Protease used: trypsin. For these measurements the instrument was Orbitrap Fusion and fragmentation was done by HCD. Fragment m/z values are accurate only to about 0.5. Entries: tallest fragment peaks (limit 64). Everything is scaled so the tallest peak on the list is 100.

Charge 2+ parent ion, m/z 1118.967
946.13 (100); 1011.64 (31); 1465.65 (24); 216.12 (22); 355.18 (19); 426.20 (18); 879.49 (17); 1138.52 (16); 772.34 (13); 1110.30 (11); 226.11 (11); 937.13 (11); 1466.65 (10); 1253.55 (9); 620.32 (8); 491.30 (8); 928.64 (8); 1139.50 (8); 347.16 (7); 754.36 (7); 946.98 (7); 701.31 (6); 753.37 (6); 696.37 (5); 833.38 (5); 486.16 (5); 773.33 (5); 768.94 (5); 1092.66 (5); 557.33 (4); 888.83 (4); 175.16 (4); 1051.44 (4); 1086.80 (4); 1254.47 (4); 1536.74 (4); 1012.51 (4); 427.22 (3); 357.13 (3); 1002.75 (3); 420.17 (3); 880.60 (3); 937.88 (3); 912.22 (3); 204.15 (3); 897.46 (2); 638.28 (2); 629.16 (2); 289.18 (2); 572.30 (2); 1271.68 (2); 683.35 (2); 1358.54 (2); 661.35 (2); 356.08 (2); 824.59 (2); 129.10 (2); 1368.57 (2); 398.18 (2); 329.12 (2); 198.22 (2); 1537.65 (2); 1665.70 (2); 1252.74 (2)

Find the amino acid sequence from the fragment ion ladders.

The neutral mass calculated from the precursor m/z 1118.967 and charge 2+ is 2235.919 Da.

y-ion ladder, read starting at the C-terminus, from H2O plus a proton (19.018):
y1 175.16: +156.14 = R
y2 289.18: +114.02 = N
y3 420.17: +130.99 = M
y4 491.30: +71.13 = A
y5 620.32: +129.02 = E
y7 879.49: +259.17 = a gap, perhaps C + R, or K/Q + M
y9 1051.44: +171.95 = a gap, perhaps A + T, or D + G
y10 1138.52: +87.08 = S
y11 1253.55: +115.03 = D
y12 1368.57: +115.02 = D
y13 1465.65: +97.08 = P
y14 1536.74: +71.09 = A
y15 1665.70: +128.96 = E
Interval from the last y ion to the full peptide (MH+): 571.23 = a gap of unknown composition

b series, N-terminal residue first, counted from a proton (1.007):
b2 216.12: +215.11 = a gap, perhaps K/Q + S, or N + T
b3 347.16: +131.04 = M
b5 572.30: +225.14 = a gap, perhaps K/Q + P
b6 701.31: +129.01 = E
b7 772.34: +71.03 = A
b? 1358.54: +586.20 = a gap of unknown composition

Partial sequence: [gap 215.11]M[gap 225.14]EAPDDS[gap 171.95][gap 259.17]EAMNR.

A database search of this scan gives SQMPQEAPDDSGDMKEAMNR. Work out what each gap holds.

215.11: SQ, 215.091 by calculation
225.14: PQ, 225.111 by calculation
171.95: GD, 172.048 by calculation
259.17: MK, 259.135 by calculation
Calculated mass 2235.919 Da; observed 2235.919 Da.

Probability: 0.99
Identified fragments: y1 (175.16), b2 (216.12), y2 (289.18), b3-18 (329.12), b3 (347.16), y3 (420.17), b4-18 (426.20), y4 (491.30), b5 (572.30), y5 (620.32), b6-18 (683.35), b6 (701.31), b7-18 (754.36), y14^2 (768.94), b7 (772.34), b7+i (773.33), y15^2 (833.38), y7 (879.49), y7+i (880.60), y16^2 (897.46), y17-18^2 (937.13), y17^2 (946.13), y18^2 (1011.64), y9 (1051.44), p-18^2 (1110.30), y10 (1138.52), y10+i (1139.50), y11 (1253.55), y11+i (1254.47), b13 (1358.54), y12 (1368.57), y13 (1465.65), y13+i (1466.65), y14 (1536.74), y14+i (1537.65), y15 (1665.70)